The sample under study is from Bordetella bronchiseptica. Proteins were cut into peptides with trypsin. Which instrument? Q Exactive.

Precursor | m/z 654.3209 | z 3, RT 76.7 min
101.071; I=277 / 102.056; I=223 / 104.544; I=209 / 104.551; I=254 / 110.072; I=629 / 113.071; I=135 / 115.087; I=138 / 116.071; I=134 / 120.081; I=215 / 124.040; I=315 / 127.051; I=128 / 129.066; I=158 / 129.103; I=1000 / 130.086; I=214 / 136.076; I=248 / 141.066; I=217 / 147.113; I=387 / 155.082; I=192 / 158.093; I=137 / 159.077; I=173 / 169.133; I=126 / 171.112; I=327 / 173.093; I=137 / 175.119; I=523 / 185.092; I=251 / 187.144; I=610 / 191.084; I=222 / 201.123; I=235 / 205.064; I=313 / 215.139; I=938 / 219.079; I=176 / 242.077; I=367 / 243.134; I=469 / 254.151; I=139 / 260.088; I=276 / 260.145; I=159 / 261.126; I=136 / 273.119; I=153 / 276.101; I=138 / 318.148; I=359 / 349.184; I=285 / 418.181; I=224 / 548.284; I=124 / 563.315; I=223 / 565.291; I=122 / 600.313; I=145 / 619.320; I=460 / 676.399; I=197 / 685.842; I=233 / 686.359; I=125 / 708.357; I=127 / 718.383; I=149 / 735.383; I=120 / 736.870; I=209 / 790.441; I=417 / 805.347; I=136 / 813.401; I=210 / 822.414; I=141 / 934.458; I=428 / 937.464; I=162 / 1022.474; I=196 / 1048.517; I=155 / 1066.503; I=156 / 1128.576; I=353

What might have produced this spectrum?
LGM[Oxidation]ATTGNAGGSHNLTLSSR
Certainty: 99%

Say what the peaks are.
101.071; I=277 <n/a> / 102.056; I=223 <n/a> / 104.544; I=209 <n/a> / 104.551; I=254 <n/a> / 110.072; I=629 <H immonium> / 113.071; I=135 <n/a> / 115.087; I=138 <n/a> / 116.071; I=134 <n/a> / 120.081; I=215 <n/a> / 124.040; I=315 <n/a> / 127.051; I=128 <n/a> / 129.066; I=158 <n/a> / 129.103; I=1000 <n/a> / 130.086; I=214 <n/a> / 136.076; I=248 <n/a> / 141.066; I=217 <n/a> / 147.113; I=387 <n/a> / 155.082; I=192 <n/a> / 158.093; I=137 <y1-NH3> / 159.077; I=173 <n/a> / 169.133; I=126 <n/a> / 171.112; I=327 <b2> / 173.093; I=137 <n/a> / 175.119; I=523 <y1> / 185.092; I=251 <n/a> / 187.144; I=610 <n/a> / 191.084; I=222 <n/a> / 201.123; I=235 <n/a> / 205.064; I=313 <n/a> / 215.139; I=938 <n/a> / 219.079; I=176 <n/a> / 242.077; I=367 <n/a> / 243.134; I=469 <n/a> / 254.151; I=139 <b3-CH4SO> / 260.088; I=276 <n/a> / 260.145; I=159 <n/a> / 261.126; I=136 <n/a> / 273.119; I=153 <internal TGN> / 276.101; I=138 <internal GM[Oxidation]A> / 318.148; I=359 <b3> / 349.184; I=285 <y3> / 418.181; I=224 <n/a> / 548.284; I=124 <n/a> / 563.315; I=223 <y5> / 565.291; I=122 <n/a> / 600.313; I=145 <y12++> / 619.320; I=460 <n/a> / 676.399; I=197 <y6> / 685.842; I=233 <y14++> / 686.359; I=125 <n/a> / 708.357; I=127 <n/a> / 718.383; I=149 <n/a> / 735.383; I=120 <n/a> / 736.870; I=209 <n/a> / 790.441; I=417 <y7> / 805.347; I=136 <n/a> / 813.401; I=210 <y17-H2O++> / 822.414; I=141 <y17++> / 934.458; I=428 <n/a> / 937.464; I=162 <n/a> / 1022.474; I=196 <n/a> / 1048.517; I=155 <n/a> / 1066.503; I=156 <n/a> / 1128.576; I=353 <y11>

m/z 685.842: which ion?
The ion y14++ gives the peak at m/z 685.842; it corresponds to the last 14 residues (GNAGGSHNLTLSSR), charge 2+.